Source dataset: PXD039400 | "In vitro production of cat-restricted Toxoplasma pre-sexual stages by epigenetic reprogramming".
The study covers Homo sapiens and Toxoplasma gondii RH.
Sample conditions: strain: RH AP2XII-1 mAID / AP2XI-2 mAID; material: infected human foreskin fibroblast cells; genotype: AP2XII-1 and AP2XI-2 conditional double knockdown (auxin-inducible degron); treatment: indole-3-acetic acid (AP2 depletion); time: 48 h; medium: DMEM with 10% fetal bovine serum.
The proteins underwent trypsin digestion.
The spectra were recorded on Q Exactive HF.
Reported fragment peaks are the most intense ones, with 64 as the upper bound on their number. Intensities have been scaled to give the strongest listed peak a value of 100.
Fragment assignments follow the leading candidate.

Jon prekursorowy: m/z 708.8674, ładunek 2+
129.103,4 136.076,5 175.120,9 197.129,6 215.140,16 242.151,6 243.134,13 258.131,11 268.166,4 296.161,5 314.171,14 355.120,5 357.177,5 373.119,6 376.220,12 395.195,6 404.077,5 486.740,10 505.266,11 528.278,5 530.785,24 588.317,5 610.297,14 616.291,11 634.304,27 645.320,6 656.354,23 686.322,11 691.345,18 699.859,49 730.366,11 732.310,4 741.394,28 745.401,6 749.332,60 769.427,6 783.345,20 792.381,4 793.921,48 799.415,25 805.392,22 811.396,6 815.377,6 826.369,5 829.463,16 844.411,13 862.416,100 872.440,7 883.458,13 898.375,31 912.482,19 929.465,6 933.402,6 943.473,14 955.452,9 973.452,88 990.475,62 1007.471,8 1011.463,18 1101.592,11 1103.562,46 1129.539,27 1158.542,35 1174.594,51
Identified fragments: 376.220 = y3+, 505.266 = y4+, 634.304 = y5+, 749.332 = y6+, 862.416 = y7+, 990.475 = y8+, 1103.562 = y9+, 1174.594 = y10+, 243.134 = b2+, 314.171 = b3+, 129.103 = y1-H2O+, 616.291 = y5-H2O+, 732.310 = y6-NH3+, 844.411 = y7-H2O+, 973.452 = y8-NH3+, 486.740 = y8-H2O++, 296.161 = b3-H2O+, 215.140 = a2+, 699.859 = parent-H2O++, 242.151 = internal LQ, 357.177 = internal QID
Candidates, best first:
1. ELALQIDEETQK | high, 99%
Mods: none
Elemental formula: C60H101N15O24
Calculated monoisotopic mass: 1415.7144 Da
Share of listed intensity explained: 52%
Bonds covered: 8 of 11
From protein: RNA helicase (BN1205_054780, V4Z364)
Organism: Toxoplasma gondii
Neutral mass: 1415.720 Da
Residues whose order the peaks leave open: E1-L2, T10-K12